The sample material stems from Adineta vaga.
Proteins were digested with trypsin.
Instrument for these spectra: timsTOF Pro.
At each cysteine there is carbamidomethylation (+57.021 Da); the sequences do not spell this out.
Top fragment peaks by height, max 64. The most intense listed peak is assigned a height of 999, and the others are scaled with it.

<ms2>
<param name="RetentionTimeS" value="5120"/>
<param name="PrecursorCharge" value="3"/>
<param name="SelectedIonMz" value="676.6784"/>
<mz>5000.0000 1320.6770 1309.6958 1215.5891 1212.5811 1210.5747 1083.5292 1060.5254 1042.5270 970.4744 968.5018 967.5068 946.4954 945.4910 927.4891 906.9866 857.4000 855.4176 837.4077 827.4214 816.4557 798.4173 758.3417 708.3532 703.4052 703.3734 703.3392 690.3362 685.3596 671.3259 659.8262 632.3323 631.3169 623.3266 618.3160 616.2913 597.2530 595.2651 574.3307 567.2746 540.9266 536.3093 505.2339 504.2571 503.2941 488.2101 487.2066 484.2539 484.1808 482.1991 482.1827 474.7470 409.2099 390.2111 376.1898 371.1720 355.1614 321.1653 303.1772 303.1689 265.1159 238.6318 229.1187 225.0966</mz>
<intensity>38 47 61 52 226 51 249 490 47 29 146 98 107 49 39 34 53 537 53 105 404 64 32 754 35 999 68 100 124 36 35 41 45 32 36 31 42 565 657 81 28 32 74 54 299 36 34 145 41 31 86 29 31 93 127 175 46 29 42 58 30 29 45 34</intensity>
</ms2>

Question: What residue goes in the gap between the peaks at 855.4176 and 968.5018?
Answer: The step is 113.0842; leucine or isoleucine (L/I) has residue mass 113.0841 and matches it.

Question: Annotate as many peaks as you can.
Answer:
* 225.0966 = b2+
* 229.1187 = internal-ID
* 303.1772 = y2+
* 371.1720 = internal-PCI
* 376.1898 = internal-FID
* 390.2111 = y3+
* 482.1827 = b4+
* 487.2066 = internal-DEIE
* 503.2941 = y4+
* 567.2746 = a5+
* 574.3307 = y5+
* 595.2651 = b5+
* 685.3596 = y6-H2O+
* 690.3362 = b6-H2O+
* 703.3734 = y6+
* 708.3532 = b6+
* 816.4557 = y7+
* 827.4214 = a7+
* 837.4077 = b7-H2O+
* 855.4176 = b7+
* 927.4891 = y8-H2O+
* 945.4910 = y8+
* 968.5018 = b8+
* 1060.5254 = y9+
* 1083.5292 = b9+
* 1212.5811 = b10+
* 1320.6770 = y11+

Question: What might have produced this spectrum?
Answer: HSPCILFIDEIEAISQR
Match confidence: firm, 99%
Other possibilities: n/a

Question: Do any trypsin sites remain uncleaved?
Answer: No site was missed.

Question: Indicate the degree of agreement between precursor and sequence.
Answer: theoretical_mz=676.6788; error=-0.6 ppm.

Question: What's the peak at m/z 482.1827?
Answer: mz=482.1827; ion=b4+; description=the first 4 residues (HSPC), charge 1+